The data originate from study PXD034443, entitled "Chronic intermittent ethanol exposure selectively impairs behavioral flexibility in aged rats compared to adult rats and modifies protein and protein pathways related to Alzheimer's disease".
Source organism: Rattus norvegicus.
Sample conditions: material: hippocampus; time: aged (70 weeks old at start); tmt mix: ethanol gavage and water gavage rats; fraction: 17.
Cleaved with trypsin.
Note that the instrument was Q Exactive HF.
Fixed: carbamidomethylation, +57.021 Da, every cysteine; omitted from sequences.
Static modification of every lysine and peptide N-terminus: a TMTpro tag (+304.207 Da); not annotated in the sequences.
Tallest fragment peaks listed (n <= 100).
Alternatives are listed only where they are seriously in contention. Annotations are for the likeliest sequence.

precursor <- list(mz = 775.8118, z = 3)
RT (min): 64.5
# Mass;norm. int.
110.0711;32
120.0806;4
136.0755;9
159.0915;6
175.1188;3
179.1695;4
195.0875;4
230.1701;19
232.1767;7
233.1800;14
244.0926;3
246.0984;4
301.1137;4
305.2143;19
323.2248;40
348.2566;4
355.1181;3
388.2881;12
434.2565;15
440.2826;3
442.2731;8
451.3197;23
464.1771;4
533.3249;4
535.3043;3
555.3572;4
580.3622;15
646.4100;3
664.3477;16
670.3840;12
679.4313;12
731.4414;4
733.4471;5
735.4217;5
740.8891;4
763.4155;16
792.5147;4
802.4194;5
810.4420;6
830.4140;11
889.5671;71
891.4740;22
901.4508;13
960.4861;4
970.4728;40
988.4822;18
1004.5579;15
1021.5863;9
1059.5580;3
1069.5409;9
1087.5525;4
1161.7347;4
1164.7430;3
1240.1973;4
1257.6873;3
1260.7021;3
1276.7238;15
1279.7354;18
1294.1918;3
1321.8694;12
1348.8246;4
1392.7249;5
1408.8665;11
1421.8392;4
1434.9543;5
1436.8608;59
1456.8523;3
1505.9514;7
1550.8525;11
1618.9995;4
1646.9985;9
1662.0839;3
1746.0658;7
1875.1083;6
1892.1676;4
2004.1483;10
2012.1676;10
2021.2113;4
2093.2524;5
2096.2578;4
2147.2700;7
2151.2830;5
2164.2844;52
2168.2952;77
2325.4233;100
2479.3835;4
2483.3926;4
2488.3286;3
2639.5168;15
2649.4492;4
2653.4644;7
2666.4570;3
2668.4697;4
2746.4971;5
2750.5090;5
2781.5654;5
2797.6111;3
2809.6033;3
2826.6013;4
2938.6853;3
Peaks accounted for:
451.3197 → y1 +K
580.3622 → y2 +E
679.4313 → y3 +V
792.5147 → y4 +L
889.5671 → y5 +P
1321.8694 → y6 +K
1434.9543 → y7 +L
1662.0839 → y9 +VQ
1892.1676 → y11 +TE
434.2565 → b1 +E
535.3043 → b2 +T
664.3477 → b3 +E
763.4155 → b4 +V
891.4740 → b5 +Q
1004.5579 → b6 +L
1436.8608 → b7 +K
1646.9985 → b9 +PL
1746.0658 → b10 +V
1875.1083 → b11 +E
735.4217 → a4
1408.8665 → a7
1618.9995 → a9
2325.4233 → prec
305.2143 → cleaved tag
Best match: ETEVQLKPLVEK, probability 99%
PTMs: only the fixed ones; Elemental formula: C87[13C]21H184N18[15N]6O30; Calculated mass: 2324.4137 Da; Matched intensity: 40%; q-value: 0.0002; Neutral mass: 2324.414 Da; Residues the ladder does not order: none